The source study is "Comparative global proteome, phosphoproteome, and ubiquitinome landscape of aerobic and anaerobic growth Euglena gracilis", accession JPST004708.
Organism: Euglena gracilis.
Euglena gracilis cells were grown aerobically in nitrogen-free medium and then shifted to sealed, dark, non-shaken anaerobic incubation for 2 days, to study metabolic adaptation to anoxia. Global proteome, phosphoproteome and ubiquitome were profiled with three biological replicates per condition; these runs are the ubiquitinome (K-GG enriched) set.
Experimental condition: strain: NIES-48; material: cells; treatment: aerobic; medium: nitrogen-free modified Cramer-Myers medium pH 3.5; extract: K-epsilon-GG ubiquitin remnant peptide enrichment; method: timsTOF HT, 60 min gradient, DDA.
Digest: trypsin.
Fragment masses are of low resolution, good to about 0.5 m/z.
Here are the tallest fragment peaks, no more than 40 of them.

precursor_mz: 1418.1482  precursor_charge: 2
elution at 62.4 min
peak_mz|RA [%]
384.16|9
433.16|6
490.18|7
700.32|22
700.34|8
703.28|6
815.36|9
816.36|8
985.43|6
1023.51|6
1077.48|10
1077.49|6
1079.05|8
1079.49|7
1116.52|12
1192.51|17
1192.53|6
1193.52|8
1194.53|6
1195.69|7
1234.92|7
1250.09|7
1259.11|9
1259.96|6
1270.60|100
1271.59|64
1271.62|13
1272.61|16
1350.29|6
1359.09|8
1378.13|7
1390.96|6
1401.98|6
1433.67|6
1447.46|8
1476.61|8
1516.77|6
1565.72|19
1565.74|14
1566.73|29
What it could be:
#1 SAGSVGDFGADLDPLYPGGPFDPLGLADD (high, 90%)
Modified residues: none; Molecular formula: C127H183N29O45; Monoisotopic mass: 2834.2923 Da; Precursor error: -3.7 ppm; Matched intensity: 55%; Bond coverage: 9 of 28
Fragment annotation: 384.16 -> b5-18 | 433.16 -> y4 | 490.18 -> y5 | 700.32 -> y7 | 703.28 -> b8-18 | 815.36 -> y8 | 1077.48 -> b12 | 1116.52 -> y11 | 1192.51 -> b13 | 1270.60 -> y13 | 1271.59 -> y13 13C | 1433.67 -> y14 | 1565.72 -> b16